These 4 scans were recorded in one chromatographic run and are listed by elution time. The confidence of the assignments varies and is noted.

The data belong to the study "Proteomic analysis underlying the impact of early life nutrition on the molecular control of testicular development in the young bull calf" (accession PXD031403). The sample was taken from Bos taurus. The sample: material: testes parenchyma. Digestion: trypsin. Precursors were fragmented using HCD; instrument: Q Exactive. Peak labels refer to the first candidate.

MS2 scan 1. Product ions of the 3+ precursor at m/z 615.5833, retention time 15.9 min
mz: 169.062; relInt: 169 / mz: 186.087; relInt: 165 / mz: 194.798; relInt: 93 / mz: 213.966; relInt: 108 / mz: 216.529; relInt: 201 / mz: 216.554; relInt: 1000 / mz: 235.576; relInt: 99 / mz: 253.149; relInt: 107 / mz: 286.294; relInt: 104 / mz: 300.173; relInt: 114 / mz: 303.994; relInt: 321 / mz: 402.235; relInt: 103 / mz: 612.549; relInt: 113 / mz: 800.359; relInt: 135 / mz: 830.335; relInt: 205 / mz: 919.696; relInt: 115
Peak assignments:
830.34,y16++
169.06,b2-NH3
186.09,b2
800.36,y7
Peptide: GQGPDEAM(+15.99)DGASGENEHK
Est. probability: 0.60

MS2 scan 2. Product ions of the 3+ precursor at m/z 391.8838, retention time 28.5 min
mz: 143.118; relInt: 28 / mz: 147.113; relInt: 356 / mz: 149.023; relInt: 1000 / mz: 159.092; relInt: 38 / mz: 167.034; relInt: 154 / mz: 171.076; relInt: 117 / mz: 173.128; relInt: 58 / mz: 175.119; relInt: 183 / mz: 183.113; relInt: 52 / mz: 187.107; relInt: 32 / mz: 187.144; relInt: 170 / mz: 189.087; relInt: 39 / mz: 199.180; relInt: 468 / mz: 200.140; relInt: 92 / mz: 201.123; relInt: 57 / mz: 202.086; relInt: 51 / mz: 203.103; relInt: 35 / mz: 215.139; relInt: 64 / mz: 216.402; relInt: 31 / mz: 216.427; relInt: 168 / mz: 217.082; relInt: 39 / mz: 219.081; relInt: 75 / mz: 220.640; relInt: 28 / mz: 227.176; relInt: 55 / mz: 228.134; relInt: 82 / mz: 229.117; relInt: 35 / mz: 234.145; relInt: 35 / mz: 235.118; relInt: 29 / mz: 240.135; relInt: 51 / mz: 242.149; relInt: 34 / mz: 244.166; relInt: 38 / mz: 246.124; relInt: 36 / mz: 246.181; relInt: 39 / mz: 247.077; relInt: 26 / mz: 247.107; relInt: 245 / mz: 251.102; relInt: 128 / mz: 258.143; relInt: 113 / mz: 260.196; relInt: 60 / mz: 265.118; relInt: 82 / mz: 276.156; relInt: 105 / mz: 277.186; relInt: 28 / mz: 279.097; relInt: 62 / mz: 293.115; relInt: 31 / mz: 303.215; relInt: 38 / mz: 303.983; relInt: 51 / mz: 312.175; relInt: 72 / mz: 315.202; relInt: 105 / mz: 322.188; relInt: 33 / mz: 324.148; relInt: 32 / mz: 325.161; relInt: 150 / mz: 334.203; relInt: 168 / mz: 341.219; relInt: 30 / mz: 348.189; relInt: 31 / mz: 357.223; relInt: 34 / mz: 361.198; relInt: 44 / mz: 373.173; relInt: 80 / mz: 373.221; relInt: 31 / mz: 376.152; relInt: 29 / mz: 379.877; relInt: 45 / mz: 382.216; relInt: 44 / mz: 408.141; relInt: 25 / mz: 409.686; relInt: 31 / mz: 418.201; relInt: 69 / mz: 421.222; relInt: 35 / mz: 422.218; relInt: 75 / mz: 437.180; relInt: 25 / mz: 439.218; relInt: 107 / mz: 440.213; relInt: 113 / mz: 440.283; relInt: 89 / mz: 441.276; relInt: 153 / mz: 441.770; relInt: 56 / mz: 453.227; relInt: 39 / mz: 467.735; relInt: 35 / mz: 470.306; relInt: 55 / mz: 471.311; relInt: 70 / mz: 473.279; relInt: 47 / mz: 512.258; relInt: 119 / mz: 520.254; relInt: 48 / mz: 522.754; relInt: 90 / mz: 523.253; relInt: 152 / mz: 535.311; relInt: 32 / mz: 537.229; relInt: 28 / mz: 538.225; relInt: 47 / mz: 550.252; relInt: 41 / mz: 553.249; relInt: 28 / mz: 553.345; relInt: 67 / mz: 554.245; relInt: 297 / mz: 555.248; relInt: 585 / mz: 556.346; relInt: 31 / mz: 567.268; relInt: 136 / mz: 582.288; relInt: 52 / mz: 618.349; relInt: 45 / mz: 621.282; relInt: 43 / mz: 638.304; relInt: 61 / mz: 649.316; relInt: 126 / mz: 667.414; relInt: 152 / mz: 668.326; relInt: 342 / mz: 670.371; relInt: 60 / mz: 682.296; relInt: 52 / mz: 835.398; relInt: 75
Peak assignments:
175.12,y1
334.20,y5++
441.28,y7++
265.12,a2
621.28,b5
303.22,y2
293.12,b2
376.15,b3-H2O
277.19,y4++
220.64,y3++
Peptide: EYTINIHKR
Est. probability: 0.90
Formula: C52H84N16O15 | Share of listed intensity explained: 8% | Backbone bonds with an ion: 6 of 8
Probably co-isolated: IQVWHAEHR, 3+, precursor 392.54. Ions: b2 242.15, b3 341.22, y4 512.26, y5 649.32, y6 835.40

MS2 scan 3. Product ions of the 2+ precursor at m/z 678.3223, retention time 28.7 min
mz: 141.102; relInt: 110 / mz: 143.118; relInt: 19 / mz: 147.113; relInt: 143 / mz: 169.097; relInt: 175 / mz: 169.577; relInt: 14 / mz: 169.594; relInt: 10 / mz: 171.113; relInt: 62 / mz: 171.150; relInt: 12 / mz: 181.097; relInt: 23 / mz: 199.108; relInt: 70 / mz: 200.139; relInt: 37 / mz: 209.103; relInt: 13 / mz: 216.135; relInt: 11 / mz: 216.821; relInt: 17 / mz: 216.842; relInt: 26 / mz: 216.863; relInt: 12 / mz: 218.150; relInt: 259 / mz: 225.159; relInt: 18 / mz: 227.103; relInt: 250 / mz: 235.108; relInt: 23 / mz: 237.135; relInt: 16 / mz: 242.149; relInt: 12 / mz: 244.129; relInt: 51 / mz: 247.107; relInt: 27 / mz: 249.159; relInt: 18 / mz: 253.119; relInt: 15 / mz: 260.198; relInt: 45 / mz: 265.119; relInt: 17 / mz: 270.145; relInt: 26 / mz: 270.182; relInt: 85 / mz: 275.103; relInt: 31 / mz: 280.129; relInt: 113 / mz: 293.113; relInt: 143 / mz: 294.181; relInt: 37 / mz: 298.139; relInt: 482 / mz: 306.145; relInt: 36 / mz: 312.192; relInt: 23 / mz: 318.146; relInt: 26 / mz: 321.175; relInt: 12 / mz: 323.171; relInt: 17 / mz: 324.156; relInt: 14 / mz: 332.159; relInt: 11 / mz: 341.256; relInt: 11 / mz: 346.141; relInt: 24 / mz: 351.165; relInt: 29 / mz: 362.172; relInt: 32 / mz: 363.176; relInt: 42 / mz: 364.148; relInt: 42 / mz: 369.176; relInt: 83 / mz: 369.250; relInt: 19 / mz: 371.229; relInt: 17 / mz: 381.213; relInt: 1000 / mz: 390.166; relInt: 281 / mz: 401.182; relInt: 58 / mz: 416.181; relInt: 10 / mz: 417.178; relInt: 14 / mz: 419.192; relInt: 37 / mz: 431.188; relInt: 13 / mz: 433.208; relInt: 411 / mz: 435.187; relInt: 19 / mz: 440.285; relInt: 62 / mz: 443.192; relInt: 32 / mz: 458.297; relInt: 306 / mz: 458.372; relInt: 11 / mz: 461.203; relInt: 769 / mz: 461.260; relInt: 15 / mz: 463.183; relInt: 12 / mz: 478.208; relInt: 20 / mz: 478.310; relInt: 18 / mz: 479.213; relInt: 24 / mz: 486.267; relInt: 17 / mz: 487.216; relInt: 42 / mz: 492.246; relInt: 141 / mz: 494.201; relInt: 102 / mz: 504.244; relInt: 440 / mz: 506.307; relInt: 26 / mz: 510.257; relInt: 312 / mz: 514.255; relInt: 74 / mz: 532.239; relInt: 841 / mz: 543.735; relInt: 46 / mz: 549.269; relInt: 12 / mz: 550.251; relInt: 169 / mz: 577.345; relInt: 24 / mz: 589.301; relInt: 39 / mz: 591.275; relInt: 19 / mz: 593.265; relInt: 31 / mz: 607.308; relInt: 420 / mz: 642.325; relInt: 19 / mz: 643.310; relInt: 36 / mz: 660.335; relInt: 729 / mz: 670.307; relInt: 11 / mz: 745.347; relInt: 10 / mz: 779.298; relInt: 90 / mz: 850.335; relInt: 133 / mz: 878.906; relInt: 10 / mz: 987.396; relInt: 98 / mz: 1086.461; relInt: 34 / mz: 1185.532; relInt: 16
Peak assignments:
850.34,y8
494.20,y9++
987.40,y9
779.30,y7
270.18,b3
171.11,b2
543.74,y10++
363.18,y3
1086.46,y10
593.27,y11++
506.31,b5
577.35,b6
478.21,y4
369.25,b4
143.12,a2
478.31,a5
1185.53,y11
341.26,a4
Peptide: AVVVHAGEDDMGR
Est. probability: 0.90
Formula: C55H90N18O20S | Share of listed intensity explained: 9% | Backbone bonds with an ion: 7 of 12

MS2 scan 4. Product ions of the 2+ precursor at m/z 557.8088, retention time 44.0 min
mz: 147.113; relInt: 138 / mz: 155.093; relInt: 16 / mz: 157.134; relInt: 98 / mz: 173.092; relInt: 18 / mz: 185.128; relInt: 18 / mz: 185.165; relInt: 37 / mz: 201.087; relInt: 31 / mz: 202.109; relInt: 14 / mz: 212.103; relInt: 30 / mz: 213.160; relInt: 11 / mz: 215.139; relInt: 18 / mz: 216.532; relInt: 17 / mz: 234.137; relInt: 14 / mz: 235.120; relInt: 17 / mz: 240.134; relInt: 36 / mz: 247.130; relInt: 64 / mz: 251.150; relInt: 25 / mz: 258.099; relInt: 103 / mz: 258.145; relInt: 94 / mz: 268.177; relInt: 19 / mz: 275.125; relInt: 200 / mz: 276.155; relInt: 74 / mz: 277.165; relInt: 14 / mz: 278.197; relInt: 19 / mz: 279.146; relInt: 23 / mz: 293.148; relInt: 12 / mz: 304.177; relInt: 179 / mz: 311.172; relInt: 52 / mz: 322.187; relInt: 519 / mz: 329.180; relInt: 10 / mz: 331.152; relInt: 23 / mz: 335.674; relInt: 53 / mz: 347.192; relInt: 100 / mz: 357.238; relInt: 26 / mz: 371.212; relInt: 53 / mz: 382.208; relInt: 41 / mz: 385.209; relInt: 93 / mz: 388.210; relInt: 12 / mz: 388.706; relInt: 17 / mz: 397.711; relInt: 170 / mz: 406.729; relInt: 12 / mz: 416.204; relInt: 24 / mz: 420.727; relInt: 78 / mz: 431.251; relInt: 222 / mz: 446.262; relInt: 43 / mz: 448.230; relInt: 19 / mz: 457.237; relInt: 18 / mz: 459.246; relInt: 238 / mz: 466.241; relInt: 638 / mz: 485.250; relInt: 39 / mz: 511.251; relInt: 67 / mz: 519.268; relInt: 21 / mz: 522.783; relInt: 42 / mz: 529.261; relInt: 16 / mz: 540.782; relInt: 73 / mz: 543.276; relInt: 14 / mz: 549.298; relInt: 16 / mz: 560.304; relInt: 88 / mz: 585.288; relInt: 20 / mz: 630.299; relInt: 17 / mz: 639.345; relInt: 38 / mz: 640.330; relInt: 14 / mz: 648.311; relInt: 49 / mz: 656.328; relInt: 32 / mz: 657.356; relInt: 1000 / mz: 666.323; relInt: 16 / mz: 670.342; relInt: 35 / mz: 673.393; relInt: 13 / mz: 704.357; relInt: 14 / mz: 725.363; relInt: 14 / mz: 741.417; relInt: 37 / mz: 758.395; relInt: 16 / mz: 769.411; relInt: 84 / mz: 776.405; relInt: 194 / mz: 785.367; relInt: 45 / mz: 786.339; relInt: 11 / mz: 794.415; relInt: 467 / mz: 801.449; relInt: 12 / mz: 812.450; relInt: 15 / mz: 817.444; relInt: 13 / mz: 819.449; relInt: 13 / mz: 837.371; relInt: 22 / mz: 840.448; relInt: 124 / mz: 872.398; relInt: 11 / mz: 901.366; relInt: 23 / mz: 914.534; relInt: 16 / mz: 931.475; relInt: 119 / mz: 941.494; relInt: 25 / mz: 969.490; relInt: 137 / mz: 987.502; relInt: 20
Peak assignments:
147.11,y1
446.26,y4
201.09,b2
173.09,a2
549.30,precursor-NH3++
914.53,y8
673.39,y6
801.45,y7
Peptide: AELQQVEGLK
Est. probability: 0.90
Formula: C48H83N13O17 | Share of listed intensity explained: 4% | Backbone bonds with an ion: 5 of 9